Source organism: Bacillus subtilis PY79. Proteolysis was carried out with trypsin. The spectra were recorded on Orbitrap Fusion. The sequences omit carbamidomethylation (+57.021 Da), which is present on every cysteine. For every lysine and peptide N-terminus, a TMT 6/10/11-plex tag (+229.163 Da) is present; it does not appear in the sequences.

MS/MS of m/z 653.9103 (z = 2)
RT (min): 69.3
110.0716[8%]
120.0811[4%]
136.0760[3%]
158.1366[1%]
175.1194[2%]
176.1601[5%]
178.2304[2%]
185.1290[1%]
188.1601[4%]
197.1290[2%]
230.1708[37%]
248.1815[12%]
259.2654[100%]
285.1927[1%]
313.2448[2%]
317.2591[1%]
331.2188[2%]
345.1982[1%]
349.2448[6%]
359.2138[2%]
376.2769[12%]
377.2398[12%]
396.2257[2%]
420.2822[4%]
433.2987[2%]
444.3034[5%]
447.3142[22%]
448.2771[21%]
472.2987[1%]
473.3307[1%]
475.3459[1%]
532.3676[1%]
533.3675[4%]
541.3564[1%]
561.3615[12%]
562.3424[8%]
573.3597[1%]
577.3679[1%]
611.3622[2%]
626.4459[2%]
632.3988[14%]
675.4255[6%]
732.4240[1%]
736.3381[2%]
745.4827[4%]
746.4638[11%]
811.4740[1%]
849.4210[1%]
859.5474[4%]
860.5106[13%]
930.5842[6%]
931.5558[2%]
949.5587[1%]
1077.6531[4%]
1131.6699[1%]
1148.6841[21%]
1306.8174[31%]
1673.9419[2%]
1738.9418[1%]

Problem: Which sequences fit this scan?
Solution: FAIAIDAK - 0.99

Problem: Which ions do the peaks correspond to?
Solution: 376.2769 y1, 447.3142 y2, 562.3424 y3, 675.4255 y4, 746.4638 y5, 859.5474 y6, 930.5842 y7, 377.2398 b1, 448.2771 b2, 561.3615 b3, 632.3988 b4, 745.4827 b5, 860.5106 b6, 931.5558 b7, 349.2448 a1, 420.2822 a2, 533.3675 a3, 1306.8174 precursor, 120.0811 F immonium, 230.1708 intact tag